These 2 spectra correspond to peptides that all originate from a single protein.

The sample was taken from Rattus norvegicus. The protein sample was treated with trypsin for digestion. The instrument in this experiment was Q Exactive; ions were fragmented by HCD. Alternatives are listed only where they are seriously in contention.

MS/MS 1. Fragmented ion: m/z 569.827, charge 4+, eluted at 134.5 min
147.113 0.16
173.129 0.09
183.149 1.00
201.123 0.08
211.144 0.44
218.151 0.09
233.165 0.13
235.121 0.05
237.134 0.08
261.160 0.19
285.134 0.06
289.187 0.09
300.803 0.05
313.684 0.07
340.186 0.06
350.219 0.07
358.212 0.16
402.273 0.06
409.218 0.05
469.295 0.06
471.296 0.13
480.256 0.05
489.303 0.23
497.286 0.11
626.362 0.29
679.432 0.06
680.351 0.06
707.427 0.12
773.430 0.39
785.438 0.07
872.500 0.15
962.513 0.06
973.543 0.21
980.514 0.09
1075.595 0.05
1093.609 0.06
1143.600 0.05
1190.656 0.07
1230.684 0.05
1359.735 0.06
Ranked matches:
1. PLFLVHPIEGSITVFHSLAAK [99%]
Matched peaks: 147.113 [y1] | 183.149 [a2] | 201.123 [y2-NH3] | 211.144 [b2] | 218.151 [y2] | 233.165 [internal LF-CO] | 235.121 [internal HP] | 237.134 [internal VH] | 261.160 [internal LF] | 285.134 [internal FH] | 289.187 [y3] | 313.684 [y6²⁺] | 340.186 [internal PIE] | 350.219 [internal LVH] | 358.212 [b3] | 402.273 [y4] | 409.218 [internal HSLA] | 471.296 [b4] | 489.303 [y5] | 497.286 [internal FLVH] | 626.362 [y6] | 679.432 [a6] | 707.427 [b6] | 773.430 [y7] | 785.438 [y15²⁺] | 872.500 [y8] | 973.543 [y9] | 1190.656 [b11] | 1230.684 [y12] | 1359.735 [y13]

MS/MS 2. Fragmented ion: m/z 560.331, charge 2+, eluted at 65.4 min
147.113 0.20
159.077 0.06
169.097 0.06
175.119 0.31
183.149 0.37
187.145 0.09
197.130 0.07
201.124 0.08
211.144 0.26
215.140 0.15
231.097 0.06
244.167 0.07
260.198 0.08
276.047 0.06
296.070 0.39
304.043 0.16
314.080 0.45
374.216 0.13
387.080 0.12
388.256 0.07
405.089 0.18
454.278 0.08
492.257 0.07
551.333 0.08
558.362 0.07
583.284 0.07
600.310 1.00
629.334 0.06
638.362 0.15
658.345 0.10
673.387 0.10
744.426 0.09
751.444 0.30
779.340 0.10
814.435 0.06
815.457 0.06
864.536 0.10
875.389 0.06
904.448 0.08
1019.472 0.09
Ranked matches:
1. GTPLISPH[Carbamidomethyl]IK [90%]
Matched peaks: 147.113 [y1] | 159.077 [b2] | 260.198 [y2] | 454.278 [y3] | 551.333 [y4] | 638.362 [y5] | 751.444 [y6] | 864.536 [y7]

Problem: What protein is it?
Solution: Fatty acid synthase (Fasn, P12785).